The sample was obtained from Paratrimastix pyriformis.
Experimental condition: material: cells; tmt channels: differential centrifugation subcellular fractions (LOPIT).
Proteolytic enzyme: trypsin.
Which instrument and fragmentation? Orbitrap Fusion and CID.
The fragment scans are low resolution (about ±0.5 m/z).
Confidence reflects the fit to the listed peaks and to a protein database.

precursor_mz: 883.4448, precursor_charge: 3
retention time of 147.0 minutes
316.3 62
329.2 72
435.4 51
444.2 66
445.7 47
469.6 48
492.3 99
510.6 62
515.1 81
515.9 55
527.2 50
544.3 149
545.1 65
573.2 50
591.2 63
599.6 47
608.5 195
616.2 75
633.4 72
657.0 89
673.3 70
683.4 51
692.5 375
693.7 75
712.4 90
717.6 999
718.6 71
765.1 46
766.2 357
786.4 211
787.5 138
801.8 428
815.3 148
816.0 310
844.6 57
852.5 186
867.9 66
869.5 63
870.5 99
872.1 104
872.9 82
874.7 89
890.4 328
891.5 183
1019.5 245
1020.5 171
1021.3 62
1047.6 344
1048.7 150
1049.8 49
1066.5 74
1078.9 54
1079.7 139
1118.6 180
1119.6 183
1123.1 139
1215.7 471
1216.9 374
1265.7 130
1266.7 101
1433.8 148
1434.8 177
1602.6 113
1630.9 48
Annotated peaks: 492.3 -> y4, 890.4 -> y8, 445.7 -> y8^2, 1019.5 -> y9, 1118.6 -> y10, 1265.7 -> y11, 633.4 -> y11^2, 1433.8 -> y13, 717.6 -> y13^2, 801.8 -> y15^2, 673.3 -> b5, 786.4 -> b6, 1047.6 -> b8, 1215.7 -> b10, 608.5 -> b10^2, 657.0 -> b11^2, 692.5 -> b12^2, 766.2 -> b13^2, 869.5 -> b7-H2O, 683.4 -> b12-H2O^2, 787.5 -> b6 13C, 891.5 -> y8 13C, 1020.5 -> y9 13C, 1048.7 -> b8 13C, 1266.7 -> y11 13C
Proposed sequence: [TMT6plex]-DSALGLTC[Carbamidomethyl]PAPAFVEPAMVDAMR (firm, 99%)
Modified residues: a TMT 6/10/11-plex tag on the N-terminus and carbamidomethylation on C8; Molecular formula: C112[13C]4H187N28[15N]O35S3; Calculated monoisotopic mass: 2647.3011 Da; Precursor mass error: +4.3 ppm; Matched intensity: 60%; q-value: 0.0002; Source protein: Methyltransferase domain-containing protein (PAPYR_4292, A0ABQ8UNI1); Taxon: Paratrimastix pyriformis; Neutral mass: 2647.313 Da; Residues whose order the peaks leave open: D1-G5, T7-C8, P9-A10, P16-V19, D20-R23